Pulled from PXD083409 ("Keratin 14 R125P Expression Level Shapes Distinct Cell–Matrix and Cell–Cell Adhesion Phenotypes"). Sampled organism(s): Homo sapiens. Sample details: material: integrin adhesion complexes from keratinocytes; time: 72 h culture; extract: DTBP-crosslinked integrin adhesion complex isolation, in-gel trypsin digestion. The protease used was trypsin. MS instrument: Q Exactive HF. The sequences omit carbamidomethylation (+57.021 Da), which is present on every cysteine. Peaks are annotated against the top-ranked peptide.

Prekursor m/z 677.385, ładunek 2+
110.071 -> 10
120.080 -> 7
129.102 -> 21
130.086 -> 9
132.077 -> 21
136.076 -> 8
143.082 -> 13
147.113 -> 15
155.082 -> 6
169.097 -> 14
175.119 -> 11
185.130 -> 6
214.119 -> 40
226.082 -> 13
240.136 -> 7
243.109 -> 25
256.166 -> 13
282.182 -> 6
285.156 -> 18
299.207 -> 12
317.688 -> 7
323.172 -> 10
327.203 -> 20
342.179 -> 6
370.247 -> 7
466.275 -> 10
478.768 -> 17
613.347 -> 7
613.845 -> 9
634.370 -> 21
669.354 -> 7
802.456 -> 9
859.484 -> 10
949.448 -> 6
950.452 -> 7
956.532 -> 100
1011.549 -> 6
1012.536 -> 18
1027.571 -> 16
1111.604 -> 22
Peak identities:
ion	m/z
y1 +R	175.119
y4 +PPP	466.275
y6 +PA	634.370
y8 +PA	802.456
y9 +G	859.484
y10 +P	956.532
y10++	478.768
y11 +A	1027.571
b2 +AA	143.082
b3 +A	214.119
b4 +L	327.203
a4	299.207
internal PG	155.082
internal AP	169.097
internal AL	185.130
internal APA	240.136
internal AAL	256.166
internal LAP	282.182
internal APGP	323.172
Match: AAALAPGPAPAPPPR (99%)
Molecular formula: C62H100N18O16
Matched intensity: 58%
Backbone bonds with an ion: 9 of 14
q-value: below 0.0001
Protein match: UPF0450 protein C17orf58 (C17orf58, Q2M2W7)
Protein positions: 158-172
Residues whose order the peaks leave open: P8-A9, P10-A11